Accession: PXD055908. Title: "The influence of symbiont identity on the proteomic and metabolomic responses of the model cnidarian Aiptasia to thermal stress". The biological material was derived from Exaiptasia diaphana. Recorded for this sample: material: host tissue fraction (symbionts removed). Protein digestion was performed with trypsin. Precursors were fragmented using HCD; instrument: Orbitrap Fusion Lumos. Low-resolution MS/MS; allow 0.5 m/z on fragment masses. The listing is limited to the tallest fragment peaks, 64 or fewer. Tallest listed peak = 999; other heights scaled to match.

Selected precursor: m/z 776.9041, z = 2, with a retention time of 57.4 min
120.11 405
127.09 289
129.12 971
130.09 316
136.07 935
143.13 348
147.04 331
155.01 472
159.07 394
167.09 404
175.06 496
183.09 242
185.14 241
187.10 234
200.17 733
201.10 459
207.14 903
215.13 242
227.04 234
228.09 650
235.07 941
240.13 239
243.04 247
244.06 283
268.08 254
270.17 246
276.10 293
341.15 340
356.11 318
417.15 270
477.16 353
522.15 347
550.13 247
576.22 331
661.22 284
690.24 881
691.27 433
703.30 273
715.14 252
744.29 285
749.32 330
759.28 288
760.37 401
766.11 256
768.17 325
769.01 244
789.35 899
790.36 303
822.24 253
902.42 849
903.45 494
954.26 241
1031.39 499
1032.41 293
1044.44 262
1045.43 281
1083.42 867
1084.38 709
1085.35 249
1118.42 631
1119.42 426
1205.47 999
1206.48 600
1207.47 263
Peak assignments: 175.06 y1 | 276.10 y2 | 477.16 y4 | 576.22 y5 | 690.24 y6 | 789.35 y7 | 902.42 y8 | 1031.39 y9 | 1118.42 y10 | 1205.47 y11 | 235.07 b2 | 522.15 b5 | 417.15 b4-H2O | 207.14 a2 | 768.17 prec-H2O++ | 136.07 immonium Y | 691.27 y6 isotope | 790.36 y7 isotope | 903.45 y8 isotope | 1032.41 y9 isotope | 1119.42 y10 isotope | 1206.48 y11 isotope
Best hit: AYLSSELVNVNSTR 99%
Intensity explained: 46% | Cleavages seen: 11 of 13 | Taxon: Exaiptasia diaphana | Stretches of unproven order: A1-Y2, N11-S12